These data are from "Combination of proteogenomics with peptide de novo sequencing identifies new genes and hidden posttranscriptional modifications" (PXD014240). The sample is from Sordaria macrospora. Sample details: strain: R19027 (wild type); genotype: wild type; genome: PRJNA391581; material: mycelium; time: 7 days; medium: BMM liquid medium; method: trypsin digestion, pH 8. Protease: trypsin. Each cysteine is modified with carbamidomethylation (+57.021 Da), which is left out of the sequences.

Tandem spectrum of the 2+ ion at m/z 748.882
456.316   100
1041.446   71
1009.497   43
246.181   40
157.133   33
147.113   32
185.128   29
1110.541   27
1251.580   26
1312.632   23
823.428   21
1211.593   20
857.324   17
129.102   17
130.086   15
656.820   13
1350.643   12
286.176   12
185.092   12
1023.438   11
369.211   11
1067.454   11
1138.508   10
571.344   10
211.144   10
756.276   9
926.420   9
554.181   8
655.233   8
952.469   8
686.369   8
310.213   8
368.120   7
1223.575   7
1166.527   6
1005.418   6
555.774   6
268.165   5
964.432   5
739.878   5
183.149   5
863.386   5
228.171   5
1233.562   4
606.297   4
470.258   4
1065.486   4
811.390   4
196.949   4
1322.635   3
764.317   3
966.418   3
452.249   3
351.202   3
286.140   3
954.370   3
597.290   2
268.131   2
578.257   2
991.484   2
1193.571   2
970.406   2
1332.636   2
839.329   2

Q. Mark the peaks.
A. 147.11 is y1 +K | 246.18 is y2 +V | 456.32 is y4 +PI | 571.34 is y5 +D | 686.37 is y6 +D | 823.43 is y7 +H | 952.47 is y8 +E | 1009.50 is y9 +G | 1110.54 is y10 +T | 555.77 is y10++ | 1211.59 is y11 +T | 606.30 is y11++ | 1312.63 is y12 +T | 656.82 is y12++ | 185.13 is b2 +AL | 286.18 is b3 +T | 811.39 is b8 | 926.42 is b9 +D | 1041.45 is b10 +D | 1138.51 is b11 +P | 1251.58 is b12 +I | 1350.64 is b13 +V | 129.10 is y1-H2O | 130.09 is y1-NH3 | 228.17 is y2-H2O | 991.48 is y9-H2O | 1193.57 is y11-H2O | 597.29 is y11-H2O++ | 268.17 is b3-H2O | 369.21 is b4-H2O | 470.26 is b5-H2O | 1023.44 is b10-H2O | 1233.56 is b12-H2O | 1332.64 is b13-H2O | 157.13 is a2 | 739.88 is precursor-H2O++ | 183.15 is internal PI-CO | 211.14 is internal PI | 310.21 is internal PIV | 368.12 is internal HDD

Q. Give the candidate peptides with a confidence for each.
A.
1. ALTTTGEHDDPIVK	firm